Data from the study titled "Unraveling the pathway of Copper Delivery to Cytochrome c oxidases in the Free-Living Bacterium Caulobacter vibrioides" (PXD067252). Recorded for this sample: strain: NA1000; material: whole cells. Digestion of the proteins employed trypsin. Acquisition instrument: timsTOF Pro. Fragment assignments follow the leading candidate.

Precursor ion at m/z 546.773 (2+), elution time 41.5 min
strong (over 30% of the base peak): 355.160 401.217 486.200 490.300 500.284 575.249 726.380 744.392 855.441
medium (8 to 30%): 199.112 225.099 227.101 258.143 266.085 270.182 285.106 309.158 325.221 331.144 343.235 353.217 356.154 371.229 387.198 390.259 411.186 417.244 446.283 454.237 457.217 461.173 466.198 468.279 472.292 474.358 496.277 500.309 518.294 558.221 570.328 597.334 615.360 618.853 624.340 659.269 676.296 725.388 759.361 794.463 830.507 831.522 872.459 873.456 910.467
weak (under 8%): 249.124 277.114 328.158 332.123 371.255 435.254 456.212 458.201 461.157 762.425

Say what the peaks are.
575.249	y5
676.296	y6
270.182	b3
417.244	b4
518.294	b5
615.360	b6
744.392	b7
872.459	b8
331.144	y3-H2O
332.123	y3-NH3
461.173	y4-NH3
558.221	y5-NH3
659.269	y6-NH3
500.284	b5-H2O
597.334	b6-H2O
726.380	b7-H2O
855.441	b8-NH3
490.300	a5
355.160	int PEQ
456.212	int TPEQ
486.200	int PEQM

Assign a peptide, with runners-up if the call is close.
VGLFTPEQMA, almost certain, 99%

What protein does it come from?
3-hydroxydecanoyl-[acyl-carrier-protein] dehydratase (fabA, B8GVZ8), residues 161 to 170.